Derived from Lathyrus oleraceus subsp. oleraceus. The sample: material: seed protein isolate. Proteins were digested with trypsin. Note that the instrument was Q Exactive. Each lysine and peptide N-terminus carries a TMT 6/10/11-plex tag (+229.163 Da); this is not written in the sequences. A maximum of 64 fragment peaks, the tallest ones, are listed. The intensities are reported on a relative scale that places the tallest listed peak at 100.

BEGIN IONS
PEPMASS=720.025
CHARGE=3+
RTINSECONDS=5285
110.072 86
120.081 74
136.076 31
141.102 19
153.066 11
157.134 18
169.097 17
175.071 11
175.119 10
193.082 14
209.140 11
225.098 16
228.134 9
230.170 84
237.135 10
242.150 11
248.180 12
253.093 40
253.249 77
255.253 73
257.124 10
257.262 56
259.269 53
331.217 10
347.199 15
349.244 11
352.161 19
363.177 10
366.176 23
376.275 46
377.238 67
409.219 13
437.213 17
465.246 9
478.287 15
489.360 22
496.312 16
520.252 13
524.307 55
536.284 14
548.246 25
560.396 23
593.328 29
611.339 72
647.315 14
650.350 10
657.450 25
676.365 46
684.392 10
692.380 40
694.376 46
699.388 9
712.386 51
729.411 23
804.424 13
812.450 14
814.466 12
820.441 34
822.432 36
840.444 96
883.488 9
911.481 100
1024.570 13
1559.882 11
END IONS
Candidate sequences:
  FFSTQALQAIDHVMM(ox)SS (about even)
  FFSTQALQAIDHVM(ox)MSS (about even)
Positional isomers that this scan does not fully resolve.
Source protein: Phosphatase PP2A regulatory subunit A/Splicing factor 3B subunit 1-like HEAT repeat domain-containing protein (KIW84_066139, A0A9D4WGY5)
Protein positions: 571-587
Measured neutral mass: 2157.053 Da
Fragment matches (best match): 193.082 = y2, 377.238 = b1, 524.307 = b2, 611.339 = b3, 712.386 = b4, 840.444 = b5, 911.481 = b6, 1024.570 = b7, 175.071 = y2-H2O, 593.328 = b3-H2O, 694.376 = b4-H2O, 822.432 = b5-H2O, 349.244 = a1, 496.312 = a2, 684.392 = a4, 812.450 = a5, 883.488 = a6, 209.140 = internal HV-CO, 225.098 = internal DH-CO, 237.135 = internal HV, 242.150 = internal LQ, 253.093 = internal DH, 352.161 = internal DHV, 366.176 = internal IDH, 437.213 = internal AIDH, 465.246 = internal IDHV, 110.072 = Imm-H, 120.081 = Imm-F, 230.170 = whole tag